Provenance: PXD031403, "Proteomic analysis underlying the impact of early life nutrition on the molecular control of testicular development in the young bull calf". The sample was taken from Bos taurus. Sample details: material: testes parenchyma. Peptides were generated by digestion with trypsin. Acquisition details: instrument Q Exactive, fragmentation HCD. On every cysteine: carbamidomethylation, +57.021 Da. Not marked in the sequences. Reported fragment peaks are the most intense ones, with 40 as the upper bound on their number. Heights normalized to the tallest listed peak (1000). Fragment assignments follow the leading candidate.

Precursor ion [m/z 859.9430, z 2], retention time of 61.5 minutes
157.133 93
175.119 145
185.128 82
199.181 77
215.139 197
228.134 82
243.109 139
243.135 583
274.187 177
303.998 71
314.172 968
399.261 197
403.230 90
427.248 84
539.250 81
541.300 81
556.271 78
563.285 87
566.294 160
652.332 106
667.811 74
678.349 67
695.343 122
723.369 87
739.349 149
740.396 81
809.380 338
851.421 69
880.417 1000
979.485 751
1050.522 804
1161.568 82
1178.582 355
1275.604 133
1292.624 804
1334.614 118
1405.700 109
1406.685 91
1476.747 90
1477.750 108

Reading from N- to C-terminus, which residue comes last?
Arginine, i.e. R.

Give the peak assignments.
175.12 = y1 | 274.19 = y2 | 403.23 = y3 | 566.29 = y4 | 695.34 = y5 | 809.38 = y6 | 880.42 = y7 | 979.49 = y8 | 1050.52 = y9 | 1178.58 = y10 | 1292.62 = y11 | 1405.70 = y12 | 1476.75 = y13 | 243.14 = b2 | 314.17 = b3 | 541.30 = b5 | 740.40 = b7 | 1275.60 = y11-17 | 652.33 = b6-17 | 723.37 = b7-17 | 215.14 = a2 | 851.42 = prec-17^2+ | 157.13 = internal-AI-28 | 185.13 = internal-AI | 228.13 = internal-IN | 243.11 = internal-NQ | 1477.75 = y13 iso1

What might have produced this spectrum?
IEAINQAVANEYEVR (very strong)

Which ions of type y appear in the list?
y1, y2, y3, y4, y5, y6, y7, y8, y9, y10, y11, y12 and y13.

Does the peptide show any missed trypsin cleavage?
It has none.

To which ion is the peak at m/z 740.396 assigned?
The ion at m/z 740.396 is b7, corresponding to the first 7 residues (IEAINQA), charge 1+.